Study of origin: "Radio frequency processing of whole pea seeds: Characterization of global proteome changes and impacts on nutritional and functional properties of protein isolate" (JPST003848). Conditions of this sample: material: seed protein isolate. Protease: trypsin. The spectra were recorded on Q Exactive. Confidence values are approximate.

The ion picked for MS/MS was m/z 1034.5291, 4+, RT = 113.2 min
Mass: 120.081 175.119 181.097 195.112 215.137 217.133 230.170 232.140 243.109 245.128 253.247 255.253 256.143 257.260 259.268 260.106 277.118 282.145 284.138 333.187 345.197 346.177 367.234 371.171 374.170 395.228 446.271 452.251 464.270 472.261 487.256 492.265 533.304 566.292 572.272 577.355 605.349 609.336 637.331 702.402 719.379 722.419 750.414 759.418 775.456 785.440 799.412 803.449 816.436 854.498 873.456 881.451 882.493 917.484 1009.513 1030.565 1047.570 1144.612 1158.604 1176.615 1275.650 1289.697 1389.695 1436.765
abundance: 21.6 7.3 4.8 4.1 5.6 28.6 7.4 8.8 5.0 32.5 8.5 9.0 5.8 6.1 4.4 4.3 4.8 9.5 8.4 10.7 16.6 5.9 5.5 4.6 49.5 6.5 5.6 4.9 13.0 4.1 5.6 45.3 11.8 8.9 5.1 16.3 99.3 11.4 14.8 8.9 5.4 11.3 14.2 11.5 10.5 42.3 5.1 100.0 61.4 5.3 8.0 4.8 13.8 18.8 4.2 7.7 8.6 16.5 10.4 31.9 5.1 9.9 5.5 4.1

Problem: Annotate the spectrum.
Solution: y1 = 175.119 | y2 = 232.140 | y3 = 333.187 | y4 = 446.271 | y5 = 533.304 | y6 = 719.379 | y7 = 816.436 | y8 = 917.484 | y9 = 1030.565 | y10 = 1144.612 | y11 = 1275.650 | y12 = 1389.695 | b1 = 345.197 | b2 = 492.265 | b3 = 605.349 | b4 = 702.402 | b5 = 803.449 | b7 = 1047.570 | b8 = 1176.615 | b9 = 1289.697 | b10 = 1436.765 | y7-NH3 = 799.412 | b5-H2O = 785.440 | b6-H2O = 882.493 | b8-H2O = 1158.604 | a2 = 464.270 | a3 = 577.355 | a5 = 775.456 | internal-PP = 195.112 | internal-LT = 215.137 | internal-PF-CO = 217.133 | internal-GNA = 243.109 | internal-PF = 245.128 | internal-PW-CO = 256.143 | internal-MQ = 260.106 | internal-FE = 277.118 | internal-PPS = 282.145 | internal-PW = 284.138 | internal-TPF = 346.177 | internal-PWS = 371.171 | internal-PFE = 374.170 | internal-PPSL = 395.228 | internal-PPSLG = 452.251 | internal-PFEL = 487.256 | internal-PPSLGN = 566.292 | internal-PTPFE = 572.272 | imm. F = 120.081 | tag ion = 230.170

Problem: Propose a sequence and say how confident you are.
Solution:
  (tmt)-DFLPTPFELFPPSLGNALMQATENMNLTPWSLTGR | firm